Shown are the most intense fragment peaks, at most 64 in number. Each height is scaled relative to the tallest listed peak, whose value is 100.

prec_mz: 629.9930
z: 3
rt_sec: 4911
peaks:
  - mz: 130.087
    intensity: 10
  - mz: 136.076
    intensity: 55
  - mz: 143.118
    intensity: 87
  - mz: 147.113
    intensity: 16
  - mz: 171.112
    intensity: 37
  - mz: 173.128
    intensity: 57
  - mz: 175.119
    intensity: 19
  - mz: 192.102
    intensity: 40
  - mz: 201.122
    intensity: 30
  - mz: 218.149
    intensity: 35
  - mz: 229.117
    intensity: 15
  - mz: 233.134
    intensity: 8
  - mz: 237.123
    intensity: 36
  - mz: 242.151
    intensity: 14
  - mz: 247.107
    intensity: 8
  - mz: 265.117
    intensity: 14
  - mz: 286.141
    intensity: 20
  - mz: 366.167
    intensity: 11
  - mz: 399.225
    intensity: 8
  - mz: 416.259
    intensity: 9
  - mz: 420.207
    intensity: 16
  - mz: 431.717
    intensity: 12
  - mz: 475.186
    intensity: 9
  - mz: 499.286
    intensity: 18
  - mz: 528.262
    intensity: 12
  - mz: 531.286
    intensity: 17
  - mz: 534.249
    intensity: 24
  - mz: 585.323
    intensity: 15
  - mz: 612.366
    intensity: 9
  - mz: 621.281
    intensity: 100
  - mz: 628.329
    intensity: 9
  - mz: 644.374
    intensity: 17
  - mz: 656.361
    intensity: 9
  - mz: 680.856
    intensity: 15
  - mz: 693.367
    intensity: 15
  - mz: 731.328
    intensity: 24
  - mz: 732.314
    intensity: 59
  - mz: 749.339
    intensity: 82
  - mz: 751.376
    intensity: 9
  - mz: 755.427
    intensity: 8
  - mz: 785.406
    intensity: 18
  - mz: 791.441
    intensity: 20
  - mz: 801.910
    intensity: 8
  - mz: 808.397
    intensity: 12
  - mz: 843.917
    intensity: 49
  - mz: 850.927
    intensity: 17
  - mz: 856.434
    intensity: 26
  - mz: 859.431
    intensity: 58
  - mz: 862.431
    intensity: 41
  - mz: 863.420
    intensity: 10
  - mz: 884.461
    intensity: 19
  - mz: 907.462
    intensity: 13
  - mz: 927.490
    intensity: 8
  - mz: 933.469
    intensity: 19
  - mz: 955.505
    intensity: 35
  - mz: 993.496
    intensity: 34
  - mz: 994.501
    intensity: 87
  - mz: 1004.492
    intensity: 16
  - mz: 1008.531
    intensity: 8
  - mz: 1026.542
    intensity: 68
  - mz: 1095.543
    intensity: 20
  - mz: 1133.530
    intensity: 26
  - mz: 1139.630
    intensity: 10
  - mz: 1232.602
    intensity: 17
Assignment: AVDLEKVEAALQSNSDAK
Conf.: 99%
Elemental formula: C79H134N22O31
Calculated monoisotopic mass: 1886.9585 Da
Error: -0.7 ppm
Intensity explained: 60%
Bond coverage: 15 of 17
Observed mass: 1886.957 Da
Order not shown by the fragments: A1-V2, S15-D16
Peak annotations: 130.09 [y1-NH3] | 143.12 [a2] | 147.11 [y1] | 171.11 [b2] | 201.12 [y2-NH3] | 218.15 [y2] | 229.12 [internal DL] | 242.15 [internal LQ] | 286.14 [b3] | 366.17 [y7-H2O²⁺] | 399.23 [b4] | 420.21 [y4] | 431.72 [y8²⁺] | 528.26 [b5] | 534.25 [y5] | 621.28 [y6] | 656.36 [b6] | 680.86 [y13²⁺] | 731.33 [y7-H2O] | 732.31 [y7-NH3] | 749.34 [y7] | 755.43 [b7] | 801.91 [y15²⁺] | 850.93 [y16-NH3²⁺] | 859.43 [y16²⁺] | 862.43 [y8] | 884.46 [b8] | 933.47 [y9] | 955.51 [b9] | 1004.49 [y10] | 1008.53 [b10-H2O] | 1026.54 [b10] | 1133.53 [y11] | 1139.63 [b11] | 1232.60 [y12]

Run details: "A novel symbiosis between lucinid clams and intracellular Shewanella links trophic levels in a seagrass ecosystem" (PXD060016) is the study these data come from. Sample conditions: organism: Loripes orbiculatus with symbionts (Candidatus Thiodiazotropha taylori, Shewanella sp.); material: gill tissue; setting: intertidal seagrass sediment. enzyme=trypsin. Instrument and fragmentation method: Q Exactive HF, HCD.